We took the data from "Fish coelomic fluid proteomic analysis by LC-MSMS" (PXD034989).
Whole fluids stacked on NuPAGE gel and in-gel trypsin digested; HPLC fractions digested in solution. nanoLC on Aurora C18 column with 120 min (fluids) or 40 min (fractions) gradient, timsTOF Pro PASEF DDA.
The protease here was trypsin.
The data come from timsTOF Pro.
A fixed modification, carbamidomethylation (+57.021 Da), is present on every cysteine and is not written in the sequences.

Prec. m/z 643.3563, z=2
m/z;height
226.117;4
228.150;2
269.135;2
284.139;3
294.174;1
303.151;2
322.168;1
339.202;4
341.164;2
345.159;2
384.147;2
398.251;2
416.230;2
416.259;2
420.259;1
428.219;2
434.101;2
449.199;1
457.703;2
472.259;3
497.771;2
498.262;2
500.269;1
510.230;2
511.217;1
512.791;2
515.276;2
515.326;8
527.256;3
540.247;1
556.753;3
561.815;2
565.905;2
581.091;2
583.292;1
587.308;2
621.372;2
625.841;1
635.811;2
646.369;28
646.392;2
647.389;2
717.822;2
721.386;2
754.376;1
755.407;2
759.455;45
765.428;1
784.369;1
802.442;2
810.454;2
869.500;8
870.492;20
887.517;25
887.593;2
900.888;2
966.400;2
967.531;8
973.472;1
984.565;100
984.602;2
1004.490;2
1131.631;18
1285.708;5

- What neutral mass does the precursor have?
  The calculation (m/z − 1.00728) × 2 returns 1284.698 Da.

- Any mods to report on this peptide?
  No, none to report.

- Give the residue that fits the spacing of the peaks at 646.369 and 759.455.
  Subtraction gives 113.086, which matches the residue mass of leucine or isoleucine (L/I) (113.084).

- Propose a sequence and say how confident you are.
  GPFPQIMVQIR, 99%

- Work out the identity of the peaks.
  416.259 [y3], 515.326 [y4], 646.369 [y5], 759.455 [y6], 887.517 [y7], 984.565 [y8], 1131.631 [y9], 527.256 [b5], 398.251 [y3-H2O], 870.492 [y7-NH3], 967.531 [y8-NH3], 284.139 [b3-H2O], 510.230 [b5-NH3], 1285.708 [p], 226.117 [internal PQ], 339.202 [internal PQI], 472.259 [internal QIMV]

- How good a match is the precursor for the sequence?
  Compared with the calculated m/z (643.3579), the error amounts to -2.5 ppm.

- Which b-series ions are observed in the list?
  b5.

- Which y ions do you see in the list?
  y3, y4, y5, y6, y7, y8 and y9.